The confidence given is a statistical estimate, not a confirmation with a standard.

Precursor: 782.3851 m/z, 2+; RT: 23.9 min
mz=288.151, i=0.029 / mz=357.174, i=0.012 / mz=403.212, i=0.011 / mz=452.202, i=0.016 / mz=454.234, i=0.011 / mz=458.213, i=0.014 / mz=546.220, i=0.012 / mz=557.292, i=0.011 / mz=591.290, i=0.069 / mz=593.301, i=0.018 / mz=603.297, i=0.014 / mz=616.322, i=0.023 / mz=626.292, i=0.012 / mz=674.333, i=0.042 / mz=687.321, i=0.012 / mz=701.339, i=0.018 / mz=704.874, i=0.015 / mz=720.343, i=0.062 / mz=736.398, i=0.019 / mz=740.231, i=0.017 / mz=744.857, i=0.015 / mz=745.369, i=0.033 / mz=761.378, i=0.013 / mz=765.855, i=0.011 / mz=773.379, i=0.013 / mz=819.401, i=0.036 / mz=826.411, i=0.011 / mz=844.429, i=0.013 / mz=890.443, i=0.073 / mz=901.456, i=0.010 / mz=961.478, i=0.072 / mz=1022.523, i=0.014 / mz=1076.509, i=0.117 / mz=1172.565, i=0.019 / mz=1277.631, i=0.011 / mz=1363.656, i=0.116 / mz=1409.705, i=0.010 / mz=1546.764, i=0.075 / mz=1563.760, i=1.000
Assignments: 454.234 [y4] | 591.290 [y5] | 720.343 [y6] | 819.401 [y7] | 890.443 [y8] | 961.478 [y9] | 1076.509 [y10] | 1363.656 [y13] | 288.151 [b3] | 603.297 [b6] | 674.333 [b7] | 745.369 [b8] | 844.429 [b9] | 1172.565 [y11-NH3] | 357.174 [b4-H2O] | 826.411 [b9-H2O] | 773.379 [prec-H2O²⁺] | 1563.760 [prec]
Likeliest peptide: TVSSLDAAVEHINAH (prob. 99%)
Molecular formula: C66H106N20O24
Calculated monoisotopic mass: 1562.7689 Da
Precursor error: -8.5 ppm
Matched intensity: 83%
Source protein: glutamate-5-semialdehyde dehydrogenase (PDIGIT_LOCUS7640, A0A9W4XJT8)
Position in protein: 338-352
Precursor neutral mass: 1562.756 Da
Specificity: one end was not made by the enzyme
Order not fixed by the main ion series: T1-V2, S4-L5, I12-H15

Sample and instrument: Taxonomy: Periconia digitata. Digestion: trypsin. The instrument used was timsTOF Pro.